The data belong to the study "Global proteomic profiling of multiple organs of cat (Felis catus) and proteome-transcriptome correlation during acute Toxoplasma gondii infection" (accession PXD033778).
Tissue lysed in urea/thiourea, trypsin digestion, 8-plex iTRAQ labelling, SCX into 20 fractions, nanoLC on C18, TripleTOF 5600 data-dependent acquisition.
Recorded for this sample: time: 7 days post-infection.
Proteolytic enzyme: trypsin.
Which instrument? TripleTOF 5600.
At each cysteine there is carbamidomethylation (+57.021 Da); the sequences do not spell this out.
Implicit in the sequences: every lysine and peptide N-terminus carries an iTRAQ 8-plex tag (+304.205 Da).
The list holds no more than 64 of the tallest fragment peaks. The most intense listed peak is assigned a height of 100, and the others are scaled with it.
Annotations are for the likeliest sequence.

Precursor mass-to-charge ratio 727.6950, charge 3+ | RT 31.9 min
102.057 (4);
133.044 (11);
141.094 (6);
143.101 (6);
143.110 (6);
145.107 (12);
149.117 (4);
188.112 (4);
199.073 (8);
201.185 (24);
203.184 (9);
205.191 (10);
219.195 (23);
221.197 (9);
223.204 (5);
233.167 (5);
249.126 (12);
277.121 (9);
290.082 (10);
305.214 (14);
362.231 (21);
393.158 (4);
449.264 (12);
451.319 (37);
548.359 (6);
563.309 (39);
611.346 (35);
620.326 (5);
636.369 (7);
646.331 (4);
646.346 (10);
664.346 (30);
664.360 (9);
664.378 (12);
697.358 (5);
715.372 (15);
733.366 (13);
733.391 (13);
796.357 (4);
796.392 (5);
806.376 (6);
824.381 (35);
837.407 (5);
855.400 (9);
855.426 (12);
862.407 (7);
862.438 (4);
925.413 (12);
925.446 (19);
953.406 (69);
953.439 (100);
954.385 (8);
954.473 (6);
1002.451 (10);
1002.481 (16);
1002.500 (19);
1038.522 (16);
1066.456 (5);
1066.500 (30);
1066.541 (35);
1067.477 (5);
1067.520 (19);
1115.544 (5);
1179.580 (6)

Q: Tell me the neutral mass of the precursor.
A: 2180.063 Da, obtained as 3 × (m/z − 1.00728).

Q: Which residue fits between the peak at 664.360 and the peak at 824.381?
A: The residue matching the gap of 160.021 is cysteine (C) with carbamidomethylation, residue mass 160.031.

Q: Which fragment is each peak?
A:
- 451.319: y1
- 611.346: y2
- 855.426: y4
- 1002.481: y5
- 362.231: b1
- 449.264: b2
- 563.309: b3
- 664.360: b4
- 824.381: b5
- 953.439: b6
- 1066.500: b7
- 1179.580: b8
- 837.407: y4-H2O
- 646.346: b4-H2O
- 806.376: b5-H2O
- 796.392: a5
- 133.044: imm. C(cam)

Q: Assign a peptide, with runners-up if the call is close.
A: GSNTCELIFEDCK
Confidence: very strong, 99%

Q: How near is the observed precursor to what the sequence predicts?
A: The expected m/z is 727.6974, making the error -3.3 ppm.

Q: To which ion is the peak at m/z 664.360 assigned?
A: m/z: 664.360 | Ion: b4 | Description: the first 4 residues (GSNT), charge 1+